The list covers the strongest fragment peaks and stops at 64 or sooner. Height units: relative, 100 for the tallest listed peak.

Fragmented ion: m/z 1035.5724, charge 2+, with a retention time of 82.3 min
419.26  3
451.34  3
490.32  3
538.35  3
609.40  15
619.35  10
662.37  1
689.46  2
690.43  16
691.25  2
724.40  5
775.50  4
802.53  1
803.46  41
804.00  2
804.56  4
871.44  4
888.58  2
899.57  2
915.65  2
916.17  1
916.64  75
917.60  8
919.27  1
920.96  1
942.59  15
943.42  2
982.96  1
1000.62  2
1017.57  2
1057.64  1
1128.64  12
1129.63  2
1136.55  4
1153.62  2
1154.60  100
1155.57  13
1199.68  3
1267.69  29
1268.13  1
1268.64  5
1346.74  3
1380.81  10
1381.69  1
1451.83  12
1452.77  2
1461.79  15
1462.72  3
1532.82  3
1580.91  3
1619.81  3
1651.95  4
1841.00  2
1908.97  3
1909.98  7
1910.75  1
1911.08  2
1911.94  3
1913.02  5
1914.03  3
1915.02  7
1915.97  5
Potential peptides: {"[TMTpro]-NAEAIIPDAFDASK[TMTpro]": "confident"}
Elemental formula: C80[13C]14H150N18[15N]4O29; Theoretical neutral mass: 2069.1290 Da; Mass error: +0.6 ppm; Share of listed intensity explained: 86%; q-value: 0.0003; Measured neutral mass: 2069.130 Da
Assigned peaks:
| m/z | ion |
|---|---|
| 1154.60 | y8 |
| 916.64 | b6 |
| 803.46 | b5 |
| 1267.69 | y9 |
| 690.43 | b4 |
| 1461.79 | b11 |
| 609.40 | y3 |
| 942.59 | y6 |
| 1155.57 | y8 M+1 |
| 1128.64 | b8 |
| 1451.83 | y11 |
| 619.35 | b3 |
| 1380.81 | y10 |
| 917.60 | b6 M+1 |
| 724.40 | y4 |
| 775.50 | a5 |
| 871.44 | y5 |
| 1651.95 | y13 |
| 1136.55 | y8-H2O |
| 419.26 | b1 |
| 1346.74 | b10 |
| 451.34 | y1 |
| 538.35 | y2 |
| 1619.81 | b13 |
| 490.32 | b2 |
| 1532.82 | b12 |
| 1199.68 | b9 |
| 1580.91 | y12 |
| 1462.72 | b11 M+1 |
| 943.42 | y6 M+1 |
| 899.57 | b6-NH3 |
| 1452.77 | y11 M+1 |
| 1129.63 | b8 M+1 |
| 691.25 | b4 M+1 |
| 1381.69 | y10 M+1 |

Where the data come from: Sample source (organism): Streptomyces formicae. Sample details: material: whole-cell biomass; medium: SFM agar; time: 5 days growth. Cleaved with trypsin. Fragmentation: CID; instrument: Orbitrap Eclipse. Fragment m/z values are accurate only to about 0.5.